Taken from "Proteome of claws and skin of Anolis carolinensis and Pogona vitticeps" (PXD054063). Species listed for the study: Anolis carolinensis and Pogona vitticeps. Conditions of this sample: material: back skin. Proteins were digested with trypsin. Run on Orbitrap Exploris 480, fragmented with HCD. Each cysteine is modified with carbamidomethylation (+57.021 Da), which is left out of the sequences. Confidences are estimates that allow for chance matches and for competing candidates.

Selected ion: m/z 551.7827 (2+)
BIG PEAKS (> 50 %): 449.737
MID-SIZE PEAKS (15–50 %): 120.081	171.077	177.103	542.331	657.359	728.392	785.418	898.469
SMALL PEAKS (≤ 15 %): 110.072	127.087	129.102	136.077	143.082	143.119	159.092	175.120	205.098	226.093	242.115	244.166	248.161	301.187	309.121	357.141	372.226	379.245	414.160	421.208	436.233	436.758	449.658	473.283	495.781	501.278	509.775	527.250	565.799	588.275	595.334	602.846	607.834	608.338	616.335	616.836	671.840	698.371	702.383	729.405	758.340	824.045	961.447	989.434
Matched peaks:
244.166	y2 +PK
301.187	y3 +G
372.226	y4 +A
542.331	y6 +GI
657.359	y7 +D
898.469	y10 +PGS
449.737	y10 2+
205.098	b2 +GF
129.102	y1-H2O
177.103	a2
242.115	int PGS
357.141	int PGSD
527.250	int PGSDGI
120.081	F immonium
Best hit: GFPGSDGIAGPK - firm, 99%
Elemental formula: C49H75N13O16
Monoisotopic mass: 1101.5455 Da
Bonds covered: 6 of 11
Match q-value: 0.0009
From protein: Collagen type I alpha 1 chain (COL1A1, G1KDW3)
Residues: 480-491
Organism: Anolis carolinensis
Neutral mass: 1101.551 Da